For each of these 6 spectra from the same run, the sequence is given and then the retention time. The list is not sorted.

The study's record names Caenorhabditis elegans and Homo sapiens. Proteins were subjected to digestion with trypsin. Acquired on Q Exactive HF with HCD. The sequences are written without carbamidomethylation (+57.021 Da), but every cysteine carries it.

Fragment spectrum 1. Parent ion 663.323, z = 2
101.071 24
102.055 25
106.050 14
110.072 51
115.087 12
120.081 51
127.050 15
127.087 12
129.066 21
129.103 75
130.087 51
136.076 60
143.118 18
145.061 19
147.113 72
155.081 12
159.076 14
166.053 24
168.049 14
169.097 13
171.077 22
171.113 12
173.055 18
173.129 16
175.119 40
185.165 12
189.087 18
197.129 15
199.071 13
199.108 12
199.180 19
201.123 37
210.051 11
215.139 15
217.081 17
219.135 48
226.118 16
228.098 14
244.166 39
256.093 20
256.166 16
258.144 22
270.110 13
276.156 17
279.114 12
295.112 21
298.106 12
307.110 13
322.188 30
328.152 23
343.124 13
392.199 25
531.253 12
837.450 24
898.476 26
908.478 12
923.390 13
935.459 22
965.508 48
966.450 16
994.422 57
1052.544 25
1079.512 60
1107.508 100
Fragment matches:
| m/z | ion |
|---|---|
| 106.050 | y1 +S |
| 219.135 | y2 +L |
| 837.450 | y7 |
| 908.478 | y8 +A |
| 965.508 | y9 +G |
| 1052.544 | y10 +S |
| 173.055 | b2 +GD |
| 923.390 | b9 |
| 994.422 | b10 +A |
| 1107.508 | b11 +L |
| 201.123 | y2-18 |
| 256.093 | b3-18 |
| 343.124 | b4-18 |
| 145.061 | a2 |
| 1079.512 | a11 |
| 136.076 | imm Y |
Best hit: GDTSGAYRDALLS
Confidence: 0.99
RT (min): 77.3

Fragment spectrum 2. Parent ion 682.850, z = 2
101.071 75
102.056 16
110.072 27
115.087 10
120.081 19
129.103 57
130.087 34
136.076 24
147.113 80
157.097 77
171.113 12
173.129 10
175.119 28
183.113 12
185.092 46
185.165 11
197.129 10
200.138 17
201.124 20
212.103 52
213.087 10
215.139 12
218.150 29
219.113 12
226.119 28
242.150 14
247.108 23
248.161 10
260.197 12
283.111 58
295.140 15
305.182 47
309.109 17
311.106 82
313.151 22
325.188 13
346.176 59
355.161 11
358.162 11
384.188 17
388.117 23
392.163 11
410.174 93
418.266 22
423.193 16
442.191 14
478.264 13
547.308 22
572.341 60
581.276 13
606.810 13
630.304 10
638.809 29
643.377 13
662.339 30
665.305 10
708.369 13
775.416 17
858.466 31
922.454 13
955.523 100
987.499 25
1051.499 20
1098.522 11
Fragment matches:
| m/z | ion |
|---|---|
| 147.113 | y1 +K |
| 248.161 | y2 +T |
| 572.341 | y5 +PNI |
| 643.377 | y6 +A |
| 858.466 | y8 +SQ |
| 955.523 | y9 +P |
| 478.264 | y9^2 |
| 311.106 | b2 +M(+15.99)Y |
| 410.174 | b3 +V |
| 129.103 | y1-18 |
| 130.087 | y1-17 |
| 247.108 | b2-64 |
| 346.176 | b3-64 |
| 392.163 | b3-18 |
| 283.111 | a2 |
| 295.140 | int(PSQ-18) |
| 313.151 | int(PSQ) |
| 325.188 | int(PNI) |
| 384.188 | int(PSQA) |
| 101.071 | imm Q |
| 136.076 | imm Y |
Best hit: M(+15.99)YVPSQAPNITK
Confidence: 0.99
RT (min): 69.3

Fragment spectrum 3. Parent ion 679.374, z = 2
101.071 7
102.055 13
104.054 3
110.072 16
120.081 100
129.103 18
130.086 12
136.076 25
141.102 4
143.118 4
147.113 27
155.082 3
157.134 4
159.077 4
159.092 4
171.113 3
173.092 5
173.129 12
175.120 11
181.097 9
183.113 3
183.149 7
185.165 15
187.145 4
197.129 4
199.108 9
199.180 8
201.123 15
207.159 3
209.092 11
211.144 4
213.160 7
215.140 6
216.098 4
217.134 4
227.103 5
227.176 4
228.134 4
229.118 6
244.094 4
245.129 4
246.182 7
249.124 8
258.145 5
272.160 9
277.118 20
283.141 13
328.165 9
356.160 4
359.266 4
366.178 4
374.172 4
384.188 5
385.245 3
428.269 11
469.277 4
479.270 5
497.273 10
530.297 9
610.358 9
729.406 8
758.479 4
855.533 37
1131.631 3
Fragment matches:
| m/z | ion |
|---|---|
| 147.113 | y1 +K |
| 246.182 | y2 +V |
| 359.266 | y3 +I |
| 758.479 | y7 |
| 855.533 | y8 +P |
| 428.269 | y8^2 |
| 227.103 | b2 +EP |
| 374.172 | b3 +F |
| 129.103 | y1-18 |
| 130.086 | y1-17 |
| 209.092 | b2-18 |
| 356.160 | b3-18 |
| 102.055 | a1 |
| 199.108 | a2 |
| 155.082 | int(PG) |
| 185.165 | int(IV-28) |
| 187.145 | int(TL-28) |
| 197.129 | int(TL-18) |
| 199.180 | int(LI-28) |
| 213.160 | int(IV) |
| 215.140 | int(TL) |
| 217.134 | int(PF-28) |
| 227.176 | int(LI) |
| 245.129 | int(PF) |
| 249.124 | int(FE-28) |
| 277.118 | int(FE) |
| 283.141 | int(PGQ) |
| 384.188 | int(PGQT) |
| 497.273 | int(PGQTL) |
| 610.358 | int(PGQTLI) |
| 101.071 | imm Q |
| 120.081 | imm F |
Best hit: EPFEPGQTLIVK
Confidence: 0.99
RT (min): 109.3

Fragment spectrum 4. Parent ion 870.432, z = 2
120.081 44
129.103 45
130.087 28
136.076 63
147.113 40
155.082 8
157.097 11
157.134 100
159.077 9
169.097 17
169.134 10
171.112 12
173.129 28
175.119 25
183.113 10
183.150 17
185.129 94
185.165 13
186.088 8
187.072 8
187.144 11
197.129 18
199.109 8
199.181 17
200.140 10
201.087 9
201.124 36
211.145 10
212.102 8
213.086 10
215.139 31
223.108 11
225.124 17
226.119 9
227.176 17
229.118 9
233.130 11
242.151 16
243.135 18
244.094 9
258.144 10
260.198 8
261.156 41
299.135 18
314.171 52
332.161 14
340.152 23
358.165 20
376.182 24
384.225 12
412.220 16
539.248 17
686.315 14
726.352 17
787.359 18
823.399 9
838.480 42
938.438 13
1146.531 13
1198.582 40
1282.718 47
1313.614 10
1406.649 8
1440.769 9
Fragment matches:
| m/z | ion |
|---|---|
| 147.113 | y1 +K |
| 261.156 | y2 +N |
| 376.182 | y3 +N(+0.98) |
| 539.248 | y4 +Y |
| 686.315 | y5 +F |
| 787.359 | y6 +T |
| 1198.582 | y10 |
| 1313.614 | y11 +D |
| 185.129 | b2 +AI |
| 314.171 | b3 +E |
| 129.103 | y1-18 |
| 130.087 | y1-17 |
| 157.134 | a2 |
| 187.144 | int(IT-28) |
| 197.129 | int(IT-18) |
| 201.124 | int(LD-28) |
| 213.086 | int(DP) |
| 215.139 | int(IT) |
| 225.124 | int(IE-18) |
| 229.118 | int(LD) |
| 243.135 | int(IE) |
| 299.135 | int(PSN) |
| 412.220 | int(PSNI) |
| 120.081 | imm F |
| 136.076 | imm Y |
Best hit: AIELDPSNITFYN(+0.98)NK
Confidence: 0.95
RT (min): 134.0

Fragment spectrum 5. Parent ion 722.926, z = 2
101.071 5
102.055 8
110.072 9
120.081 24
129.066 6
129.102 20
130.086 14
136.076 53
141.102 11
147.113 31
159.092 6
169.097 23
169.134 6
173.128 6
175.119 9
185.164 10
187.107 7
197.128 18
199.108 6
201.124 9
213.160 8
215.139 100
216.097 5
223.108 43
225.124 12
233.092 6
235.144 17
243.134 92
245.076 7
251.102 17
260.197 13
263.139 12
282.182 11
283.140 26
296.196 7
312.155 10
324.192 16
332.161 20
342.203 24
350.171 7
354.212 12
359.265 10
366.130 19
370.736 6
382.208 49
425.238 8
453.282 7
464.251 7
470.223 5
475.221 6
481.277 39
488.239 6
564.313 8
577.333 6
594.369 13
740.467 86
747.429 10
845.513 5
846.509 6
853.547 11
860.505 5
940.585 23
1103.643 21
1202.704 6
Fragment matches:
| m/z | ion |
|---|---|
| 147.113 | y1 +K |
| 260.197 | y2 +I |
| 359.265 | y3 +V |
| 740.467 | y7 |
| 370.736 | y7^2 |
| 853.547 | y8 +I |
| 940.585 | y9 +S |
| 1103.643 | y10 +Y |
| 243.134 | b2 +EI |
| 342.203 | b3 +V |
| 129.102 | y1-18 |
| 130.086 | y1-17 |
| 225.124 | b2-18 |
| 324.192 | b3-18 |
| 102.055 | a1 |
| 215.139 | a2 |
| 141.102 | int(PA-28) |
| 169.097 | int(PA) |
| 173.128 | int(SI-28) |
| 185.164 | int(IV-28) |
| 201.124 | int(SI) |
| 213.160 | int(IV) |
| 223.108 | int(YS-28) |
| 233.092 | int(YS-18) |
| 235.144 | int(VY-28) |
| 251.102 | int(YS) |
| 263.139 | int(VY) |
| 282.182 | int(IPA) |
| 283.140 | int(PAN) |
| 332.161 | int(VYS-18) |
| 350.171 | int(VYS) |
| 382.208 | int(PANV) |
| 481.277 | int(PANVV) |
| 136.076 | imm Y |
Best hit: EIVYSIPANVVIK
Confidence: 0.99
RT (min): 135.6

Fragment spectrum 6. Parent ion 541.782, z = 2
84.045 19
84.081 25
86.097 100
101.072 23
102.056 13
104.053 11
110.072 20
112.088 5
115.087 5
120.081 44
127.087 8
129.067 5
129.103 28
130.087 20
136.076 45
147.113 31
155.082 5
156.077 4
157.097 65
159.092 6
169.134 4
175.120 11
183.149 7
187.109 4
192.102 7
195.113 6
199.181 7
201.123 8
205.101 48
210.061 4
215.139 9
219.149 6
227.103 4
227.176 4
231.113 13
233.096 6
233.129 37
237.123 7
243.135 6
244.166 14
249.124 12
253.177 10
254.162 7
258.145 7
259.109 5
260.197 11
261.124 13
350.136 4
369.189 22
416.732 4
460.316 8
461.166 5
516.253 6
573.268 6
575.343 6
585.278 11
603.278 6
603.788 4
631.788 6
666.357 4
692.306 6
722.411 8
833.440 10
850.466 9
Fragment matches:
| m/z | ion |
|---|---|
| 147.113 | y1 +K |
| 260.197 | y2 +I |
| 460.316 | y4 +SL |
| 575.343 | y5 +D |
| 722.411 | y6 +F |
| 850.466 | y7 +Q |
| 233.096 | b2 +TM |
| 129.103 | y1-18 |
| 130.087 | y1-17 |
| 833.440 | y7-17 |
| 416.732 | y7-18^2 |
| 205.101 | a2 |
| 350.136 | int(FDS) |
| 84.045 | imm Q-17 |
| 84.081 | imm K-17 |
| 86.097 | imm L/I |
| 101.072 | imm Q |
| 104.053 | imm M |
| 120.081 | imm F |
Best hit: TMQFDSLIK
Confidence: 0.99
RT (min): 110.9